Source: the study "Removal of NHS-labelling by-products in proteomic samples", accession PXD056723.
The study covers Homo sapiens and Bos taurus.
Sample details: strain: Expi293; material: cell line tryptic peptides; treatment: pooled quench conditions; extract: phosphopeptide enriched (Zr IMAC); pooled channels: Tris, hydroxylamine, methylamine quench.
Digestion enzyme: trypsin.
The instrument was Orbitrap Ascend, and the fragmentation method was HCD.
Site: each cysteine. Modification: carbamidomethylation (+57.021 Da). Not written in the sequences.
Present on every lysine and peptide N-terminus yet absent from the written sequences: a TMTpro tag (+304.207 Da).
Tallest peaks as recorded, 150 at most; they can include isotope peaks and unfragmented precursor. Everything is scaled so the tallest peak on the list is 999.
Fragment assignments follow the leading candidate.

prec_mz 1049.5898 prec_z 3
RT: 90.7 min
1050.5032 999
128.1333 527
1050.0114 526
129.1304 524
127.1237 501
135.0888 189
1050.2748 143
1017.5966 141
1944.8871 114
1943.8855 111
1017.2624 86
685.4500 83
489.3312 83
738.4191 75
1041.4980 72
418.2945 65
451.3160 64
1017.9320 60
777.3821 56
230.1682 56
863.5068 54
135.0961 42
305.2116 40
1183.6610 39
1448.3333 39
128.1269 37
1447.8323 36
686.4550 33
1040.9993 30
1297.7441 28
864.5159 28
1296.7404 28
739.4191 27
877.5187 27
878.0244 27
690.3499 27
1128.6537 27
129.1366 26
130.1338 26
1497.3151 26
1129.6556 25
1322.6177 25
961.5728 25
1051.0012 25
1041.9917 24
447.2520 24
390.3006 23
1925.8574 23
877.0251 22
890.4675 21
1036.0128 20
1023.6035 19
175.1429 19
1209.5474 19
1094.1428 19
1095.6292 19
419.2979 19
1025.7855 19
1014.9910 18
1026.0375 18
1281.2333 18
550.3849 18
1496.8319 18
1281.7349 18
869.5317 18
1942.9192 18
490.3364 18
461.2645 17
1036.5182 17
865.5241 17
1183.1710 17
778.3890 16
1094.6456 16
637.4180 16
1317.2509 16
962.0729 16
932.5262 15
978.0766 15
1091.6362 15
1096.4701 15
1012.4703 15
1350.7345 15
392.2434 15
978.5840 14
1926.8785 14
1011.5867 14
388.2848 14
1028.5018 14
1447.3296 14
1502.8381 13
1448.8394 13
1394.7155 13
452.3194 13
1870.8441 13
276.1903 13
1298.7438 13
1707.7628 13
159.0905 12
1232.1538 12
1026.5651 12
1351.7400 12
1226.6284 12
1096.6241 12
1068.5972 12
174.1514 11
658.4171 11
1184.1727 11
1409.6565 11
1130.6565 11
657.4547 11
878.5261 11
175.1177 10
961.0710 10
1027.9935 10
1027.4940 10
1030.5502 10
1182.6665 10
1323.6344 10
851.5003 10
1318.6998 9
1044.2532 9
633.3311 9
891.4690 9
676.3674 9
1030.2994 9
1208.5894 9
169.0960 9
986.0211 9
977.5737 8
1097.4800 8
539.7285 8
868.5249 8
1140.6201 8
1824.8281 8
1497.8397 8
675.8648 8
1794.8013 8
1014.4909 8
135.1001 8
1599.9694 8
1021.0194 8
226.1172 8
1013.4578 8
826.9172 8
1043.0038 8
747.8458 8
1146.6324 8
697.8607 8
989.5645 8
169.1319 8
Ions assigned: 451.3160: y1, 550.3849: y2, 637.4180: y3, 863.5068: y5, 1226.6284: y8, 1394.7155: y10, 697.8607: y10^2, 1026.5651: y13^2, 418.2945: b1, 489.3312: b2, 685.4500: b4, 869.5317: b6, 1095.6292: b8, 877.0251: b11^2, 961.0710: b13^2, 932.5262: y6-H3PO4, 1128.6537: y8-H3PO4, 1296.7404: y10-H3PO4, 977.5737: y13-H3PO4^2, 1182.6665: y17-H3PO4^2, 390.3006: a1, 657.4547: a4, 658.4171: PQK internal, 305.2116: cleaved tag, 127.1237: reporter, 128.1269: reporter, 128.1333: reporter, 129.1304: reporter, 129.1366: reporter, 130.1338: reporter, 419.2979: b1 isotope, 452.3194: y1 isotope, 490.3364: b2 isotope, 686.4550: b4 isotope, 864.5159: y5 isotope, 865.5241: y5 2nd isotope, 978.0766: y13-H3PO4^2 isotope, 978.5840: y13-H3PO4^2 2nd isotope, 1096.6241: b8 isotope, 1129.6556: y8-H3PO4 isotope, 1130.6565: y8-H3PO4 2nd isotope, 1183.1710: y17-H3PO4^2 isotope, 1297.7441: y10-H3PO4 isotope, 1298.7438: y10-H3PO4 2nd isotope
Ranking:
1) LAPVPSPEPQKPAPVS(ph)PESVK (very strong)
Elemental formula: C122[13C]21H236N27[15N]6O42P
Cleavages seen: 11 of 20
Protein: Chromosome alignment-maintaining phosphoprotein 1 (CHAMP1, Q96JM3)
Protein positions: 199-219
Observed mass: 3145.748 Da
Stretches of unproven order: P3-V4, P5-S6, P7-E8, P9-K11, P12-A13, P14-S16, P17-E18